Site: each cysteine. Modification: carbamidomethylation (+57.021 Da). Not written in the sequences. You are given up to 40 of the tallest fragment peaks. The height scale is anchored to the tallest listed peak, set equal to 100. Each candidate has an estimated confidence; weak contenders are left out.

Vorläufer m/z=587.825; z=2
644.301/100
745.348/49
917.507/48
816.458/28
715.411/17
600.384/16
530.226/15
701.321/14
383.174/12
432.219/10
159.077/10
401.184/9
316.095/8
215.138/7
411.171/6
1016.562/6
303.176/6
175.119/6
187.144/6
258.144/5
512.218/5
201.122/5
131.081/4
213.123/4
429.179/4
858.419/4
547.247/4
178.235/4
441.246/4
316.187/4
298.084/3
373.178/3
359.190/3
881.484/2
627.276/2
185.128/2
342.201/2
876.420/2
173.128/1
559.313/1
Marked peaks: 175.119 [y1 +R], 600.384 [y6], 715.411 [y7 +D], 816.458 [y8 +T], 917.507 [y9 +T], 159.077 [b2 +SA], 258.144 [b3 +V], 359.190 [b4 +T], 131.081 [a2]
Peptide matches:
  SAVTTDGGVVIR: confident
Elemental formula: C49H87N15O18 | Calculated mass: 1173.6354 Da | Matched intensity: 31% | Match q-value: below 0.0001 | From protein: Actin-binding LIM protein 3 (LOC113506149, A0A7E5WVD9) | Protein positions: 644-655 | Precursor neutral mass: 1173.635 Da

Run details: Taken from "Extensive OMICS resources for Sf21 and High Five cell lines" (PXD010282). Species in the dataset: Spodoptera frugiperda and Trichoplusia ni. The sample: strain: High Five; material: cells; extract: tryptic peptides, high pH reversed-phase prefractionated; method: MaxQuant Andromeda peak list, HCD FTMS. Protease for the digest: trypsin. Fragment peaks have been charge-reduced to 1+ wherever their charge could be determined.